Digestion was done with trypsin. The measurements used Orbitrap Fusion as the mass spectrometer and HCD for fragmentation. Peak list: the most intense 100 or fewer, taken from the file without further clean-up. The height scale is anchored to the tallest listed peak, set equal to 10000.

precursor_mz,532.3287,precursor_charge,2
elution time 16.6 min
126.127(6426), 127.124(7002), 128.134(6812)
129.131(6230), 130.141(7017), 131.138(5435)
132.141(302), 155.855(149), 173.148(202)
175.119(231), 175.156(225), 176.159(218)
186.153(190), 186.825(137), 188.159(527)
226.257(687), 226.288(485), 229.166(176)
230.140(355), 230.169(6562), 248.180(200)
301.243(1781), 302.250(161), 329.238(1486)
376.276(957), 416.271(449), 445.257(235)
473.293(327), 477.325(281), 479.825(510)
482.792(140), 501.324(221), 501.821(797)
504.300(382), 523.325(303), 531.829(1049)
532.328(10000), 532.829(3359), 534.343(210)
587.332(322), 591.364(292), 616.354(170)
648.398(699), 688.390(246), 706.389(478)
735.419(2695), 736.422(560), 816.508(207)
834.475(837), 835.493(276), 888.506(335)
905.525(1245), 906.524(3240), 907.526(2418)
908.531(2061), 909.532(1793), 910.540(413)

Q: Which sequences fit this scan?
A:
- [TMT6plex]-VSGGGTK[TMT6plex]	almost certain

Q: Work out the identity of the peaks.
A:
prec++: 532.328
reporter: 130.141
reporter: 127.124
reporter: 128.134
tag ion: 230.169
reporter: 126.127
reporter: 129.131
reporter: 131.138
prec++ 13C: 532.829
y6+: 735.419
a1+: 301.243
b1+: 329.238
y1+: 376.276
y5+: 648.398
y6+ 13C: 736.422
b2+: 416.271
b3+: 473.293
b5+: 587.332
prec-H2O++: 523.325
reporter 13C: 132.141
y4+: 591.364
y2+: 477.325
b6+: 688.390
y3+: 534.343

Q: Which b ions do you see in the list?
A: b1, b2, b3, b5 and b6.

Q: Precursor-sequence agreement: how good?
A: That is an error of -1.0 ppm, since the calculated m/z is 532.3292.